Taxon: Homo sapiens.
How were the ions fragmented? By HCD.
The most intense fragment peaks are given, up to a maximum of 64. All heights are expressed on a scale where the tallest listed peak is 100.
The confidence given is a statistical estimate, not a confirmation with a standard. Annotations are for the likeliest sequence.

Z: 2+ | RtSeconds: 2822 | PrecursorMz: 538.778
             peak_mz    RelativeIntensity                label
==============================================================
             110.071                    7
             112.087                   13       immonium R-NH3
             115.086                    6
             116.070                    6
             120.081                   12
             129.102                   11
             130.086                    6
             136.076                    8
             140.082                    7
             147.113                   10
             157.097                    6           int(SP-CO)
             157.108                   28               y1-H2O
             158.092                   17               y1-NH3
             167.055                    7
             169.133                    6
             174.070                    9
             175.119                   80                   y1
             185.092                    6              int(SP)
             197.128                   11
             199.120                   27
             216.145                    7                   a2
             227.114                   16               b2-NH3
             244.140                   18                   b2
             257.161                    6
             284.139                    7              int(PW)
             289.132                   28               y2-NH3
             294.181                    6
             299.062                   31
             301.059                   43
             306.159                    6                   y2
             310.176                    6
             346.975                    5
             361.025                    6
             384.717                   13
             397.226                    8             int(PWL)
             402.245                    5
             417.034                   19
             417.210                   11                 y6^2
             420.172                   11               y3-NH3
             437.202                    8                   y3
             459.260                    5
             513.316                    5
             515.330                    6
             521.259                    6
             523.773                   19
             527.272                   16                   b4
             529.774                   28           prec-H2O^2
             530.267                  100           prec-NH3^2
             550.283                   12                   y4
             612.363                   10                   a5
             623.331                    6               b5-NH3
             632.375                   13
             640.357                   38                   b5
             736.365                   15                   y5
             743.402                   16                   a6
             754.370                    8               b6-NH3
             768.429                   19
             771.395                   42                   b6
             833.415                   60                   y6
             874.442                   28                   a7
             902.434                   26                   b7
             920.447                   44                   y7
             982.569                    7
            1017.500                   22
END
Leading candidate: RSPWLMMR [0.99]
Calculated mass: 1075.5419 Da | Bonds covered: 7 of 7 | Protein match: Telethonin (TCAP, O15273) | Residues: 63-70 | Protein's organism: Homo sapiens | Stretches of unproven order: none